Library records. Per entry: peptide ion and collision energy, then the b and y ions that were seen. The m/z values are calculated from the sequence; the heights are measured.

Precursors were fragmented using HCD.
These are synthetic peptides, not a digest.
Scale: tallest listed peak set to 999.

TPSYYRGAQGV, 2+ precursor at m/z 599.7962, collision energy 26
118.086	30	y1
175.108	120	y2
199.108	270	b2
286.140	90	b3
303.166	50	y3
448.717	30	b8++
449.203	60	b4
457.230	30	y8++
500.746	60	y9++
512.746	260	b9++
541.257	190	b10++
549.272	999	y10++
587.326	70	y6
612.266	20	b5
750.389	310	y7
768.367	30	b6
896.426	130	b8
913.453	230	y8
1000.485	619	y9
1024.485	100	b9
1081.506	30	b10
1097.537	60	y10

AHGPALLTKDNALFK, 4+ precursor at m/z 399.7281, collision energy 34
147.113	400	y1
204.136	10	y3++
209.103	659	b2
266.125	250	b3
294.181	509	y2
363.178	110	b4
407.265	130	y3
418.237	200	y7++
434.215	999	b5
468.761	280	y8++
478.302	70	y4
525.303	80	y9++
547.299	420	b6
592.345	130	y5
660.383	20	b7
707.372	539	y6
835.467	220	y7
936.515	110	y8

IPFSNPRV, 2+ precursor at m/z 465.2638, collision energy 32
211.144	80	b2
371.240	130	y3
408.722	999	y7++
485.283	90	y4
572.315	839	y5
719.383	889	y6
816.436	490	y7

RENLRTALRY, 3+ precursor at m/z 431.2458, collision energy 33
182.081	310	y1
261.655	20	y4++
286.151	270	b2
312.179	40	y5++
335.193	529	b5++
338.182	110	y2
385.717	130	b6++
390.230	70	y6++
400.194	999	b3
421.236	569	b7++
446.772	160	y7++
451.266	350	y3
477.778	629	b8++
503.793	300	y8++
513.278	400	b4
522.303	460	y4
555.828	10	b9++
568.315	420	y9++
623.351	689	y5

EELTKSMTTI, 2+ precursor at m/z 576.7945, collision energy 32
132.102	999	y1
233.150	829	y2
259.092	739	b2
334.197	60	y3
372.177	90	b3
473.224	80	b4
601.319	40	b5
680.365	330	y6
688.351	90	b6
781.412	509	y7
819.392	70	b7
894.496	400	y8
920.439	70	b8
1021.487	50	b9

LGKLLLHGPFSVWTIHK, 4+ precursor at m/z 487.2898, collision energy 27
147.113	220	y1
171.113	90	b2
249.655	90	y4++
284.172	200	y2
299.208	30	b3
342.695	390	y5++
388.263	50	b7++
388.569	60	b11+++
392.229	30	y6++
397.256	180	y3
412.292	40	b4
416.774	70	b8++
435.745	40	y7++
436.900	50	y11+++
498.303	749	y4
509.279	110	y8++
512.289	70	y13+++
525.376	60	b5
538.834	300	b10++
549.984	60	y14+++
557.806	60	y9++
582.350	999	b11++
586.317	170	y10++
592.682	90	y15+++
611.689	589	y16+++
631.885	480	b12++
638.460	90	b6
654.846	90	y11++
684.383	839	y5
767.930	50	y13++
775.448	40	b14++
775.519	60	b7
783.451	70	y6
824.472	80	y14++
832.540	30	b8
870.483	70	y7
1017.552	30	y8

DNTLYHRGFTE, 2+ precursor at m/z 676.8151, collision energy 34
148.060	240	y1
230.077	619	b2
249.108	190	y2
331.125	619	b3
373.683	80	y6++
444.209	80	b4
450.720	30	b7++
455.214	140	y7++
479.230	60	b8++
511.756	70	y8++
552.765	60	b9++
562.280	130	y9++
603.289	50	b10++
607.272	20	b5
609.299	270	y5
619.302	90	y10++
746.358	689	y6
900.432	30	b7
909.421	999	y7
1022.505	310	y8
1104.522	20	b9
1123.553	130	y9

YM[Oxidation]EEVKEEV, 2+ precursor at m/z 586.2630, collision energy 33
118.086	419	y1
311.106	838	b2
440.149	322	b3
463.202	64	b7++
504.266	999	y4
504.731	258	y8++
527.724	64	b8++
569.191	387	b4
603.335	516	y5
668.260	161	b5
732.377	290	y6
861.420	838	y7
925.397	129	b7
1008.455	258	y8
1054.440	97	b8